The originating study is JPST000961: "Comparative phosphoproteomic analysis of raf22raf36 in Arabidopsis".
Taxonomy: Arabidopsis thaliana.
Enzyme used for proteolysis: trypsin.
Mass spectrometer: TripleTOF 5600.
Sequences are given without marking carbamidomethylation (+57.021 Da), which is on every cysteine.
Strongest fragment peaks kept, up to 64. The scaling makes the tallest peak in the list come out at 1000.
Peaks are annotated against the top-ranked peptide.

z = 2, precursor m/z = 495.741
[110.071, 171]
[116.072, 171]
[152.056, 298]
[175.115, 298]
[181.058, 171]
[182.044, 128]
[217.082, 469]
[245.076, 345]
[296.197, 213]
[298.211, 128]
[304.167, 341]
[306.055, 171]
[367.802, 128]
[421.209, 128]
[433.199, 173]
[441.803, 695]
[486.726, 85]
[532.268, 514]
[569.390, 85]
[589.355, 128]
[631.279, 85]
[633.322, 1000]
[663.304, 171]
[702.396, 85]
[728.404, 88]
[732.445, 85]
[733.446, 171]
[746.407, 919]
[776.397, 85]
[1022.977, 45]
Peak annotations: y2 = 304.167, y3 = 433.199, y4 = 532.268, y5 = 633.322, y6 = 746.407, b2 = 245.076, y6-H2O = 728.404, a2 = 217.082, precursor-H2O²⁺ = 486.726
Ranked matches: {"DELTVEER": "99%"}
Modifications: none | Chemical formula: C40H67N11O18 | Monoisotopic mass: 989.4666 Da | Matched intensity: 52% | Cleavages seen: 5 of 7 | Order not shown by the fragments: D1-E2, E7-R8